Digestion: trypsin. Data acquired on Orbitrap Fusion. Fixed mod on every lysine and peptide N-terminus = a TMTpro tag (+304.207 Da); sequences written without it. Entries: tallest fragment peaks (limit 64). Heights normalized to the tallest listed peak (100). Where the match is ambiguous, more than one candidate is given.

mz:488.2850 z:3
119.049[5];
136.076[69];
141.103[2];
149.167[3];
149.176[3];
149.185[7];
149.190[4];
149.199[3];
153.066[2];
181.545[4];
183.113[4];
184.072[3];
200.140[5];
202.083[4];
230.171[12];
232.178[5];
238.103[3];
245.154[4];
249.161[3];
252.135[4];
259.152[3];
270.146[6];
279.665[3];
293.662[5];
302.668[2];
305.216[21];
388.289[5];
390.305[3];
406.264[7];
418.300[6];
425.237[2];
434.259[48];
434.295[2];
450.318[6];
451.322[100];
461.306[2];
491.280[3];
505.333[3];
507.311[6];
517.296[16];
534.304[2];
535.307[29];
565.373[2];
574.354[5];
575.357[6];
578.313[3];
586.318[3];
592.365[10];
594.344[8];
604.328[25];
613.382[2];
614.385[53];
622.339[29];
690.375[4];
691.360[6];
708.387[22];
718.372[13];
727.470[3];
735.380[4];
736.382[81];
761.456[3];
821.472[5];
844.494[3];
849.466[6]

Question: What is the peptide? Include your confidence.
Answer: ETSNLYK
Posterior probability: 99%

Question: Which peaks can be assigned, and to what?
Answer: 136.076 -> imm(Y), 184.072 -> int(SN-H2O), 202.083 -> int(SN), 305.216 -> whole tag, 406.264 -> a1, 434.259 -> b1, 434.295 -> y1-NH3, 451.322 -> y1, 507.311 -> a2, 517.296 -> b2-H2O, 535.307 -> b2, 594.344 -> a3, 604.328 -> b3-H2O, 614.385 -> y2, 622.339 -> b3, 708.387 -> a4, 718.372 -> b4-H2O, 727.470 -> y3, 736.382 -> b4, 821.472 -> a5, 849.466 -> b5

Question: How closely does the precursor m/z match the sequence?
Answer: The mass error is +0.5 ppm, as the calculated m/z is 488.2848.

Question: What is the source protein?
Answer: Protein NipSnap homolog 1 (Nipsnap1, O55125), residues 67 to 73.

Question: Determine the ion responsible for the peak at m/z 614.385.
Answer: mz=614.385; ion=y2; description=the last 2 residues (YK), charge 1+

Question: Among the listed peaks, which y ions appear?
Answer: y1, y2 and y3.